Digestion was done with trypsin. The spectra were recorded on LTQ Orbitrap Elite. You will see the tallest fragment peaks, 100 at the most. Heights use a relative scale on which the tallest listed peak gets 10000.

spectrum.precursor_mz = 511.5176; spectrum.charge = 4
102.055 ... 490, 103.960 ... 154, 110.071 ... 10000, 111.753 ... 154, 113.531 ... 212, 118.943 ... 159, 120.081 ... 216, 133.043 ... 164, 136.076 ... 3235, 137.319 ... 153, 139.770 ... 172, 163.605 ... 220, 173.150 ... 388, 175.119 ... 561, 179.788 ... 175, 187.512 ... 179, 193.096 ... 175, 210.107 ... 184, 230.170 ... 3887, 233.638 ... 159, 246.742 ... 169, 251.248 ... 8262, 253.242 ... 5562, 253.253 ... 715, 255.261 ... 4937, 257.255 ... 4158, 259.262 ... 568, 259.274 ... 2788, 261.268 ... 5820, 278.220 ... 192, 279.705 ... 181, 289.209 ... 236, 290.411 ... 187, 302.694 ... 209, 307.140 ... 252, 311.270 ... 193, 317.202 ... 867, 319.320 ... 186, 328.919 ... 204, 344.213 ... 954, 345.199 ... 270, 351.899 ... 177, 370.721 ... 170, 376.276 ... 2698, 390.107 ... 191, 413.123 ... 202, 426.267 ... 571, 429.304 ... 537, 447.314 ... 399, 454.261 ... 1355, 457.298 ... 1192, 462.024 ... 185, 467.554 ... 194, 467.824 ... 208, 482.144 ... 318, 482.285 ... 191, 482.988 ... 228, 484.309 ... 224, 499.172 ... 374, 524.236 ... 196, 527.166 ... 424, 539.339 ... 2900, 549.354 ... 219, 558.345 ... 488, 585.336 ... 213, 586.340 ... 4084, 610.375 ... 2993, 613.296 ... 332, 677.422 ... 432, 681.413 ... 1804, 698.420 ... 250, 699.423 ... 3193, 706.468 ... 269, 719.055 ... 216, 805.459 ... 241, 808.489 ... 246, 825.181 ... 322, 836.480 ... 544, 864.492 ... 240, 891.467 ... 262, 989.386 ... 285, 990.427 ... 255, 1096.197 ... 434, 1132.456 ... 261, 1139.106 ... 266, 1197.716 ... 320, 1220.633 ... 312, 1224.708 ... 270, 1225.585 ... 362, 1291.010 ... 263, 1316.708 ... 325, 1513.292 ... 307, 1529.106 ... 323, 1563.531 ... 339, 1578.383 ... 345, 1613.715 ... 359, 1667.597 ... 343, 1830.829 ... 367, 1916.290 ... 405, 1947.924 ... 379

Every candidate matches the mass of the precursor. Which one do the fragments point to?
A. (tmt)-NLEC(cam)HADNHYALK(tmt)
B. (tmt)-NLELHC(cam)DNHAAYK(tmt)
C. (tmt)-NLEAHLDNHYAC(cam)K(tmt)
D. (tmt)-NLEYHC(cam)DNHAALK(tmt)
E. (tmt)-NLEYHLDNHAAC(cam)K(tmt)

Result: B, (tmt)-NLELHC(cam)DNHAAYK(tmt).

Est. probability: 0.99
Ions assigned:
376.276,y1
539.339,y2
610.375,y3
681.413,y4
344.213,b1
457.298,b2
586.340,b3
699.423,b4
836.480,b5
1225.585,b8
613.296,b8++
429.304,a2
558.345,a3
808.489,a5
390.107,internal C(cam)DN
413.123,internal HC(cam)D
527.166,internal HC(cam)DN
102.055,immonium E
110.071,immonium H
133.043,immonium C(cam)
136.076,immonium Y
230.170,intact tag